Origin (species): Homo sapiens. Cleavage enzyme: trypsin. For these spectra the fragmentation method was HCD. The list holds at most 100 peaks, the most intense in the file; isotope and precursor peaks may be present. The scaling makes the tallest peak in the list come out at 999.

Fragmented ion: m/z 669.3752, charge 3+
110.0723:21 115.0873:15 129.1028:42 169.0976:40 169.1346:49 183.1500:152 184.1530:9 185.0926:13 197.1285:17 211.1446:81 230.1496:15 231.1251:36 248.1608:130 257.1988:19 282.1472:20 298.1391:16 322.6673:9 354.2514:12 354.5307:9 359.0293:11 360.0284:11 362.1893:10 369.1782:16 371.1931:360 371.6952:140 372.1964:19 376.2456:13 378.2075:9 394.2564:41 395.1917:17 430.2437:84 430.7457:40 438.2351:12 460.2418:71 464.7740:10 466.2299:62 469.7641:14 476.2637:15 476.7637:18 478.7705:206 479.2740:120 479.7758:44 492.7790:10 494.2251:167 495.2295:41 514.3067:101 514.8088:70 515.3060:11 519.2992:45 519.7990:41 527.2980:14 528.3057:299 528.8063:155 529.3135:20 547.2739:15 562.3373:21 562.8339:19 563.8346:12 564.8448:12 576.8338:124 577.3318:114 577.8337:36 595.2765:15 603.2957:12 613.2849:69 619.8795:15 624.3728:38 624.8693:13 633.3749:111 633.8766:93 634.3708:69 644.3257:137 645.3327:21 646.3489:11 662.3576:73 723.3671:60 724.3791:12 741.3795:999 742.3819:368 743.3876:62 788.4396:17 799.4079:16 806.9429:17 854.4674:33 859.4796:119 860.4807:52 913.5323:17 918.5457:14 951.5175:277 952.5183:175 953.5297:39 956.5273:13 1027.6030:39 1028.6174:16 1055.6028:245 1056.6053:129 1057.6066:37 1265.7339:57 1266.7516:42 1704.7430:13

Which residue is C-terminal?
Lysine [K].

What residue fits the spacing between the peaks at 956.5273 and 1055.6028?
The gap amounts to 99.0755; the matching residue is valine (V) at residue mass 99.0684.

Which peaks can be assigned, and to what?
y2: 248.1608
y4: 460.2418
y5: 547.2739
y6: 644.3257
y6^2: 322.6673
y7: 741.3795
y7^2: 371.1931
y8: 854.4674
y9: 951.5175
y9^2: 476.2637
y16^2: 806.9429
b2: 257.1988
b2^2: 129.1028
b3: 394.2564
b7: 788.4396
b8: 859.4796
b8^2: 430.2437
b9: 956.5273
b9^2: 478.7705
b10: 1055.6028
b10^2: 528.3057
b11^2: 576.8338
b12: 1265.7339
b12^2: 633.3749
y2-H2O: 230.1496
y7-H2O: 723.3671
y7-H2O^2: 362.1893
b3-H2O: 376.2456
b9-H2O^2: 469.7641
b10-H2O^2: 519.2992
b12-H2O^2: 624.3728
a10: 1027.6030
internal-PA: 169.0976
internal-PV-CO: 169.1346
internal-PI-CO: 183.1500
internal-PS: 185.0926
internal-PV: 197.1285
internal-PI: 211.1446
internal-PPS: 282.1472
internal-PAE: 298.1391
internal-PAEA: 369.1782
internal-PPAE: 395.1917
internal-PPAEA: 466.2299
internal-PPSPD: 494.2251
internal-PPSPDT: 595.2765
H immonium: 110.0723
internal-PI-CO M+1: 184.1530
y7^2 M+1: 371.6952
y7^2 M+2: 372.1964
b8^2 M+1: 430.7457
y9^2 M+1: 476.7637
b9^2 M+1: 479.2740
b9^2 M+2: 479.7758
internal-PPSPD M+1: 495.2295
b10-H2O^2 M+1: 519.7990
b10^2 M+1: 528.8063
b11^2 M+1: 577.3318
b11^2 M+2: 577.8337
b12-H2O^2 M+1: 624.8693
b12^2 M+1: 633.8766
y6 M+1: 645.3327
y7 M+1: 742.3819
y7 M+2: 743.3876
b8 M+1: 860.4807
y9 M+1: 952.5183
y9 M+2: 953.5297
b10 M+1: 1056.6053
b10 M+2: 1057.6066

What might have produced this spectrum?
1) KKHPPAEAPVPIPPSPDTK (99%)

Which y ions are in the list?
y2, y4, y5, y6, y7, y8, y9 and y16.